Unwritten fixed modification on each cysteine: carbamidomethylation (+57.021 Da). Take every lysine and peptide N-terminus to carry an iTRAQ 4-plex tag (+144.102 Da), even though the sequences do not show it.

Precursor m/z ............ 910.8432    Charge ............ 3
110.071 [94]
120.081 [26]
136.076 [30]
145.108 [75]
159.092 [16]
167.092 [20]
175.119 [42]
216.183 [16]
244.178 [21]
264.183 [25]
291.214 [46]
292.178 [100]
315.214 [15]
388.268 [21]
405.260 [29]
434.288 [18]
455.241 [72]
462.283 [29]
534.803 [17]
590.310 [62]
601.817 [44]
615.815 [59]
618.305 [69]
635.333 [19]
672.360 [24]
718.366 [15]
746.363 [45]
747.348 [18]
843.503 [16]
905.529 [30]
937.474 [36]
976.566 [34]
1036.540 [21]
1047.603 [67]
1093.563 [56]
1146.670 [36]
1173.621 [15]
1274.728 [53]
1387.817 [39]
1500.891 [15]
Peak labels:
110.071,imm(H)
120.081,imm(F)
145.108,cleaved tag
175.119,y1
216.183,a1
244.178,b1
315.214,b2
434.288,a3
462.283,b3
615.815,b11(2+)
672.360,b12(2+)
905.529,y7
937.474,b8
976.566,y8
1036.540,b9
1047.603,y9
1093.563,b10
1146.670,y10
1274.728,y11
1387.817,y12
1500.891,y13
Best candidate: VAFTGSTEVGHLIQVAAGSSNLKR - 0.99
Mods: only the fixed ones
Molecular formula: C114[13C]6H200N34[15N]2O36
Calculated mass: 2729.5068 Da
Backbone bonds with an ion: 14 of 23
Protein: Aldehyde dehydrogenase, mitochondrial (Aldh2, P47738)
Location: 260-283
Protein's organism: Mus musculus
Residues the ladder does not order: T4-E8, G18-K23

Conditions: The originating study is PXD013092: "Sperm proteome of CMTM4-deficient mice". Biological source: Mus musculus. Experimental condition: material: sperm; itraq mix: Cmtm4 knockout and wild type. The peptides come from proteins digested with trypsin. The spectra were recorded on Q Exactive.